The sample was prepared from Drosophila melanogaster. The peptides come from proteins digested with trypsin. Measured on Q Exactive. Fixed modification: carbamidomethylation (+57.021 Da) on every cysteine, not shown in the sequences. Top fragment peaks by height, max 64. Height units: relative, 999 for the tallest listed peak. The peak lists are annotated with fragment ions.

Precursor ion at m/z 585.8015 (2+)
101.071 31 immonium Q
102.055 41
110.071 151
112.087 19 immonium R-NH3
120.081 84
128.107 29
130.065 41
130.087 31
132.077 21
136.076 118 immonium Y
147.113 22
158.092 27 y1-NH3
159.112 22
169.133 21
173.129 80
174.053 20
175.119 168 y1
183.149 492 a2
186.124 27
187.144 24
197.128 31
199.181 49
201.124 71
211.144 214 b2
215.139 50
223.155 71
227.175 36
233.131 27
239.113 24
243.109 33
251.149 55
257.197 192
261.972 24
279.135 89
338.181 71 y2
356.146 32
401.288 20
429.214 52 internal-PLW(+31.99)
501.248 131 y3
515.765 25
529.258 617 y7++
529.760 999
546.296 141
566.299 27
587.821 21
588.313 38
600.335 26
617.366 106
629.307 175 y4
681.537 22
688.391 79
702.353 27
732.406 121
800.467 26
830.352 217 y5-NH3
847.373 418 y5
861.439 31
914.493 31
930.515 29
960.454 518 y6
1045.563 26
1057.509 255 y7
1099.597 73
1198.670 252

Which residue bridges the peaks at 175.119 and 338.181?
The spacing comes out at 163.062. That corresponds to tyrosine (Y), residue mass 163.063.

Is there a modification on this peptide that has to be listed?
Yes, it has dioxidation on W4.

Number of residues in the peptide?
The peptide is 8 residues long.

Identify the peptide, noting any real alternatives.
{"LPLW(+31.99)QYYR": "90%"}

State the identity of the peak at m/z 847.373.
The peak at m/z 847.373 is the ion y5, which here means the last 5 residues (WQYYR), charge 1+.

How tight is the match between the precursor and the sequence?
The theoretical value, m/z 585.8007, yields a relative error of +1.3 ppm.

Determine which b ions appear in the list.
b2.